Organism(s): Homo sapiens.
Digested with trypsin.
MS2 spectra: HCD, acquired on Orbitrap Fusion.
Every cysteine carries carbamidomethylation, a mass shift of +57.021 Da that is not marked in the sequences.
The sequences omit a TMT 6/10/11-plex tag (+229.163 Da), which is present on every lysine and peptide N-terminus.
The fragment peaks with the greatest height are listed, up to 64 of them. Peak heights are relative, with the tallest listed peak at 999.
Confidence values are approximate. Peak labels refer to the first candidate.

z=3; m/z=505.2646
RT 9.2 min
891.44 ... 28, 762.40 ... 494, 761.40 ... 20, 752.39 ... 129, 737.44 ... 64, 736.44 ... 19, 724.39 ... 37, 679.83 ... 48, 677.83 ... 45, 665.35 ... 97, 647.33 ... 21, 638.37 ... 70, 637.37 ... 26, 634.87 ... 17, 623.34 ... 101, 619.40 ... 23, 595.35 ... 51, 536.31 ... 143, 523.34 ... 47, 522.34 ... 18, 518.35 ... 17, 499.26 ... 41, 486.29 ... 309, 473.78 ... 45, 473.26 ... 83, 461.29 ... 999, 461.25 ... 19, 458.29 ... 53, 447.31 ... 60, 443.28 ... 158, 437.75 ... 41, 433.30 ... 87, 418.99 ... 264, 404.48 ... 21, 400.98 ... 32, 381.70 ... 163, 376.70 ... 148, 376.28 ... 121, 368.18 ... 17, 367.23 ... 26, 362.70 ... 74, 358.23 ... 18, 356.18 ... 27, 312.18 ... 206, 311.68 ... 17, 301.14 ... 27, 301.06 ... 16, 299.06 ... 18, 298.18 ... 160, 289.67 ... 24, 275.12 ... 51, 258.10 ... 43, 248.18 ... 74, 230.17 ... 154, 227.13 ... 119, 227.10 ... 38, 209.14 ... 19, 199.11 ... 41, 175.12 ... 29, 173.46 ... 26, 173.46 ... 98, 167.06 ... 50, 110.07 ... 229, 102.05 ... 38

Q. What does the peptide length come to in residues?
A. 9 residues.

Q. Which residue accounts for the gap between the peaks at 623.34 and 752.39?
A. The interval measures 129.05 and matches glutamate (E), residue mass 129.04.

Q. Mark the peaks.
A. 376.28: y1+; 536.31: y2+; 665.35: y3+; 762.40: y4+; 381.70: y4++; 891.44: y5+; 358.23: b2+; 486.29: b3+; 623.34: b4+; 312.18: b4++; 752.39: b5+; 376.70: b5++; 647.33: y3-H2O+; 368.18: b5-NH3++; 458.29: a3+; 595.35: a4+; 724.39: a5+; 499.26: prec-H2O+++; 102.05: Imm-E; 110.07: Imm-H; 230.17: whole tag

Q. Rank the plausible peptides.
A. AGQHEPECK
P(correct): 99%

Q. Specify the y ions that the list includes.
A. y1, y2, y3, y4 and y5.